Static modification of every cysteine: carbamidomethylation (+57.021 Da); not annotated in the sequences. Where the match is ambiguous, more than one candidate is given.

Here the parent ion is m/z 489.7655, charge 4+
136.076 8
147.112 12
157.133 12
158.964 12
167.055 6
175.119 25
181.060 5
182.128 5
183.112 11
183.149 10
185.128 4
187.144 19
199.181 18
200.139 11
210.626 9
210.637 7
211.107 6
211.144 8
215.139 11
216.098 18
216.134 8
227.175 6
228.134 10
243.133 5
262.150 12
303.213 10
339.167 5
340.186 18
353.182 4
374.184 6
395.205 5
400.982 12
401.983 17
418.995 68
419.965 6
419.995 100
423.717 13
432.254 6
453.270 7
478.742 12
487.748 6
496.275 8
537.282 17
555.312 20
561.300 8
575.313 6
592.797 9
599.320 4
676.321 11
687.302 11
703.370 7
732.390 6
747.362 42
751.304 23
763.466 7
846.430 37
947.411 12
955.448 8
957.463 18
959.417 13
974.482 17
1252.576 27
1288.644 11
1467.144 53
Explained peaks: {"y(6)": 747.362, "y(7)": 846.430, "y(1)": 175.119, "b(5)": 555.312, "y(8)-NH3": 957.463, "PIE internal": 340.186, "y(8)": 974.482, "y(9)^2+": 537.282, "y(7)^2+": 423.717, "y(8)-H2O^2+": 478.742, "y(5)": 676.321, "y(11)": 1288.644, "y(2)": 303.213, "y(10)-NH3^2+": 592.797, "b(2)": 216.134, "y(4)": 561.300, "PIEI internal": 453.270, "y(3)": 432.254, "y(6)^2+": 374.184, "y(8)^2+": 487.748}
Peptide: SKPIEISQVQVADEEKR (99%)
Mods: none; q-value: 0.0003; Organism: Nitrososphaera viennensis; Observed mass: 1955.033 Da

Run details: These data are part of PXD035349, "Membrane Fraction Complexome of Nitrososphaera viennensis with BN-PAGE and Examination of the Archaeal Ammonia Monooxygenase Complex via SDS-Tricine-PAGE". The origin of the sample is Nitrososphaera viennensis EN76. Conditions of this sample: strain: EN76; material: membrane fraction; medium: freshwater medium with ammonium chloride and pyruvate; setting: continuous bioreactor culture; extract: n-dodecyl-beta-D-maltoside solubilised membrane proteins, gel bands. Proteolytic enzyme: trypsin. The mass spectrometer was Q Exactive HF. Peaks come from MaxQuant's processed lists, in which most multiply charged fragments are given as 1+.